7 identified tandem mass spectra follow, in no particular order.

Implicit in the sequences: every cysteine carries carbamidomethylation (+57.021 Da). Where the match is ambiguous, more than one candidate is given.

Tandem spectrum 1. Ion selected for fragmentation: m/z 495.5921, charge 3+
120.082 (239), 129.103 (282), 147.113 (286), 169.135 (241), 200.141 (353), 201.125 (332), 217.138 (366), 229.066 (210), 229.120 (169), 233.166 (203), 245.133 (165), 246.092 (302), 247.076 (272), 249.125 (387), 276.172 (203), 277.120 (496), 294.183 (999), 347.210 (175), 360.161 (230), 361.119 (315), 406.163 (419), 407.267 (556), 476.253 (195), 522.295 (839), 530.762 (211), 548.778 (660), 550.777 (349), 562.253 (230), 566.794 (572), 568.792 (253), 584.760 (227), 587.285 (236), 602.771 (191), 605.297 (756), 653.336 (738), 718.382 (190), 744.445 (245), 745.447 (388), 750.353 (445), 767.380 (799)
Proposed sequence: AKFEELNMDLFK - 99%
Marked peaks:
immonium F 120.082
y1-H2O 129.103
y1 147.113
b2 200.141
int DL-CO 201.125
int DL 229.120
int NM 246.092
int MD 247.076
int FE-CO 249.125
y2-H2O 276.172
int FE 277.120
y2 294.183
b3 347.210
int MDL 360.161
int NMD 361.119
int FEE 406.163
y3 407.267
b4 476.253
y4 522.295
b5-H2O 587.285
b5 605.297
y5 653.336
b6 718.382
y6-NH3 750.353
y6 767.380

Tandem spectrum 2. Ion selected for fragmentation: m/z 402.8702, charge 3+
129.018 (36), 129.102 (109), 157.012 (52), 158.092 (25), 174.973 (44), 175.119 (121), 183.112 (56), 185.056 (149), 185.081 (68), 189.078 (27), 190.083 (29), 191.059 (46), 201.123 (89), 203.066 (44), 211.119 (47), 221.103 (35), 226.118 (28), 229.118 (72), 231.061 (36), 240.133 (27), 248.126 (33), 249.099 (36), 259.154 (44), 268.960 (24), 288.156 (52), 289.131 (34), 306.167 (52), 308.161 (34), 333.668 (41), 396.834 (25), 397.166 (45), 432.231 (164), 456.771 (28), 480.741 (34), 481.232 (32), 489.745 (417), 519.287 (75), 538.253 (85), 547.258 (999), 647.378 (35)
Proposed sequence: LDDSEKSKER - 99%
Marked peaks:
y1-NH3 158.092
y1 175.119
int DS-H2O 185.056
a2 201.123
int DS 203.066
b2 229.118
int DD 231.061
y7^2 432.231
y8-H2O^2 480.741
y8-NH3^2 481.232
y8^2 489.745
y4 519.287
y9-H2O^2 538.253
y9^2 547.258
y5 647.378

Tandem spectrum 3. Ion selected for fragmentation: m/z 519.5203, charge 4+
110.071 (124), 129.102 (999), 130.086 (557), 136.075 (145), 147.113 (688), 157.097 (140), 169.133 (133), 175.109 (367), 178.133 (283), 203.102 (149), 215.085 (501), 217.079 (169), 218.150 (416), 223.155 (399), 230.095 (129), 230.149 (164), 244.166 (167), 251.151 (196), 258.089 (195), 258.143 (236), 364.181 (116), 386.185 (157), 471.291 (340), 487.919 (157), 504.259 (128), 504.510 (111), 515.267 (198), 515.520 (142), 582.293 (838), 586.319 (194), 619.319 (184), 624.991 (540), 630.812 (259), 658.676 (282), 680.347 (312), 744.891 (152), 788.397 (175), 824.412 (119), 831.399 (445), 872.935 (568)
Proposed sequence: TTKPCKVEREPYDGPVAK - 99%
Marked peaks:
y1-H2O 129.102
y1-NH3 130.086
immonium Y 136.075
y1 147.113
b3-H2O^2 157.097
a2 175.109
b2 203.102
y2 218.150
int PC-CO 230.095
int TK 230.149
int PC 258.089
int KPC 386.185
y5 471.291
p-NH3^4 515.267
p-NH3^4 13C 515.520
y15^3 582.293
y6 586.319
y16^3 624.991
y11^2 630.812
y17^3 658.676
y12^2 680.347
y14^2 824.412
b14^2 831.399
y15^2 872.935

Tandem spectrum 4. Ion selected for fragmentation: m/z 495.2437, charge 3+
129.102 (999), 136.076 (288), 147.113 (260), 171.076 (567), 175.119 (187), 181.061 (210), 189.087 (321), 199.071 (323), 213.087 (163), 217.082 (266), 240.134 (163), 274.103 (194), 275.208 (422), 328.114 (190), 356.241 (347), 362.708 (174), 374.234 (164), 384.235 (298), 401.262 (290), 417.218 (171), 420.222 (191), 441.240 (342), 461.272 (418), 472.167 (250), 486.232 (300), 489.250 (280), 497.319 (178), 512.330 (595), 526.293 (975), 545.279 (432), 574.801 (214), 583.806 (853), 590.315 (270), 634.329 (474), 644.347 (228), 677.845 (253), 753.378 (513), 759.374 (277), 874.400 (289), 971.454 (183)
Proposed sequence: ESTDGLKYEGEKK - 99%
Marked peaks:
y1-H2O 129.102
immonium Y 136.076
y1 147.113
a2 189.087
b2-H2O 199.071
b2 217.082
int TDG 274.103
y2 275.208
y7^2 441.240
y4 461.272
b5-H2O 472.167
y9^2 526.293
y10-H2O^2 574.801
y10^2 583.806
y5 590.315
y11^2 634.329
y12^2 677.845
y6 753.378

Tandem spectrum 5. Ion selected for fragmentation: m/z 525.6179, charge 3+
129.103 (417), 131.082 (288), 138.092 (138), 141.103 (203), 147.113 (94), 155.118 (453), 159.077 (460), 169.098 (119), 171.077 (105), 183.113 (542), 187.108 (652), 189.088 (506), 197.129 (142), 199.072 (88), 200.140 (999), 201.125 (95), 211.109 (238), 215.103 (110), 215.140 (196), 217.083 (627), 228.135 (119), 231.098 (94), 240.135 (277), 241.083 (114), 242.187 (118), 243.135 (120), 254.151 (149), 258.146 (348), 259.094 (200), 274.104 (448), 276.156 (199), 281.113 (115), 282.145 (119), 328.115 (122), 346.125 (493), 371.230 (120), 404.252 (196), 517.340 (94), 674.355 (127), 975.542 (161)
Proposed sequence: NLSADVSEELLKEK - 90%
Marked peaks:
y1-H2O 129.103
y1 147.113
a2 200.140
b2-NH3 211.109
b2 228.135
y2-H2O 258.146
int SAD 274.104
y2 276.156
int SEE-H2O 328.115
int SEE 346.125
y6-H2O^2 371.230
y3 404.252
y4 517.340
y12^2 674.355
y8 975.542

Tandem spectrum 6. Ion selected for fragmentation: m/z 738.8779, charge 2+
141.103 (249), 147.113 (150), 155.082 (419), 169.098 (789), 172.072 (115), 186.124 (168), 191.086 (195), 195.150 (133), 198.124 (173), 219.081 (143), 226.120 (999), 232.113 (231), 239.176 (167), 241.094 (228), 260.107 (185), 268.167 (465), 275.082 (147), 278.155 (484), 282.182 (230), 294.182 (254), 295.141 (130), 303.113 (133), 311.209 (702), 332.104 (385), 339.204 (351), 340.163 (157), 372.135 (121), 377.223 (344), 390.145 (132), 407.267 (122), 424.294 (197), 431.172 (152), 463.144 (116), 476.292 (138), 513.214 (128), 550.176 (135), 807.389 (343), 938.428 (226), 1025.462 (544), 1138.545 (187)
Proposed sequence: LGPALSMGNCVVMK - 99%
Marked peaks:
y1 147.113
int GPA 226.120
b3 268.167
y2 278.155
int PAL 282.182
int MGN 303.113
a4 311.209
int GNC 332.104
b4 339.204
y3 377.223
int SMGN 390.145
int GNCV 431.172
int MGNC 463.144
y4 476.292
y7 807.389
y8 938.428
y9 1025.462
y10 1138.545

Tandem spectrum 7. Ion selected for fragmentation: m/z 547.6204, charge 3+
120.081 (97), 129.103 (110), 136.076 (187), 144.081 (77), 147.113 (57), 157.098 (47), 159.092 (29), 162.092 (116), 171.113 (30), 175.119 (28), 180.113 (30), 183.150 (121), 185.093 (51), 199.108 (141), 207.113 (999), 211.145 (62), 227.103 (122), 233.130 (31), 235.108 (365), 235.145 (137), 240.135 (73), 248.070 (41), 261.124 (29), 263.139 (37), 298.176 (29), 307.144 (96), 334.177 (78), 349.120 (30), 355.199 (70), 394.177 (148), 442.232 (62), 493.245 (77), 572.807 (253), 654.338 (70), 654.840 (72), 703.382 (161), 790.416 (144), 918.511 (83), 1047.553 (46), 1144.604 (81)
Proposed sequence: SFVYPEKSPLVSCK - 99%
Marked peaks:
immonium F 120.081
y1-H2O 129.103
immonium Y 136.076
y1 147.113
int SP-CO 157.098
int PL-CO 183.150
int SP 185.093
int PE-CO 199.108
a2 207.113
int PL 211.145
int PE 227.103
int YP-CO 233.130
b2 235.108
int VY-CO 235.145
int SC 248.070
int YP 261.124
int VY 263.139
int SPL 298.176
y2 307.144
b3 334.177
int PEK 355.199
y3 394.177
int PEKS 442.232
y4 493.245
y10^2 572.807
y11^2 654.338
y11^2 13C 654.840
y6 703.382
y7 790.416
y8 918.511
y9 1047.553
y10 1144.604

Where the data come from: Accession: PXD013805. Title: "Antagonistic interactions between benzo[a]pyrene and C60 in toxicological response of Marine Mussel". The sample under study is from Mytilus galloprovincialis. Marine mussels were exposed for 3 days to benzo[a]pyrene, fullerene (nC60) or mixtures of benzo[a]pyrene with 1 mg/L nC60, against a DMSO vehicle control, to study the interaction of the two contaminants. Label-free shotgun proteomics of digestive gland tissue (3 pooled mussels per replicate) was used alongside DNA damage biomarkers and chemical uptake measurements. Experimental condition: material: digestive gland. Proteolytic enzyme: trypsin. Instrument for these spectra: LTQ Orbitrap Velos.